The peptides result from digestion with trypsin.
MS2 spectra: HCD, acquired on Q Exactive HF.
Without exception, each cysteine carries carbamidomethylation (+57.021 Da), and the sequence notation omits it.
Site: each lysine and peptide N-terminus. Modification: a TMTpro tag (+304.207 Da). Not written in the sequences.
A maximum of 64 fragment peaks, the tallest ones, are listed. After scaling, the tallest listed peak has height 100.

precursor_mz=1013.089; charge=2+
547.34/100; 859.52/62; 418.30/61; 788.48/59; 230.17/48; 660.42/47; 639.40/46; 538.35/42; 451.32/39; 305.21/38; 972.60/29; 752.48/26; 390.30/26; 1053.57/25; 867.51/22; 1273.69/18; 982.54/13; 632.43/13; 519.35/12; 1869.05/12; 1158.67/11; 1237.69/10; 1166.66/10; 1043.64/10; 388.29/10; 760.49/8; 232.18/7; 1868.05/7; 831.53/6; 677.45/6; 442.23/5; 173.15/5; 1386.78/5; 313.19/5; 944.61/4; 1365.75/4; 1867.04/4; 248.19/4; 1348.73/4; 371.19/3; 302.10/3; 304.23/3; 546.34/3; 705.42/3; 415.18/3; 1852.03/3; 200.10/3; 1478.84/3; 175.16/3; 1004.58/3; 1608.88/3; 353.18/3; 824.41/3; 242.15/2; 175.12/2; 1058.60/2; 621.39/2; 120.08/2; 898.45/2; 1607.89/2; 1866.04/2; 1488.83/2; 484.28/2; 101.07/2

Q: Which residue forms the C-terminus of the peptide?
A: It is lysine (K).

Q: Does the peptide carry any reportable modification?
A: No modification to report.

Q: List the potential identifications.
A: LEIQAIADDITSK
Estimated confidence: 99%
Could also be: nothing close

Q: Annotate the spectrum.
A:
mz,ion
101.07,imm Q
200.10,internal-QA
242.15,internal-IQ
302.10,internal-ADD
305.21,tag ion
313.19,internal-IQA
353.18,internal-EIQ-H2O
371.19,internal-EIQ
390.30,a1
415.18,internal-IADD
418.30,b1
442.23,internal-EIQA
451.32,y1
519.35,a2
538.35,y2
547.34,b2
621.39,y3-H2O
632.43,a3
639.40,y3
660.42,b3
752.48,y4
760.49,a4
788.48,b4
831.53,a5
859.52,b5
867.51,y5
944.61,a6
972.60,b6
982.54,y6
1004.58,parent-NH3^2+
1043.64,b7
1053.57,y7
1158.67,b8
1166.66,y8
1237.69,y9
1273.69,b9
1348.73,y10-NH3
1365.75,y10
1386.78,b10
1478.84,y11
1607.89,y12
1608.88,y12 isotope

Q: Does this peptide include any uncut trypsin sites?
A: No.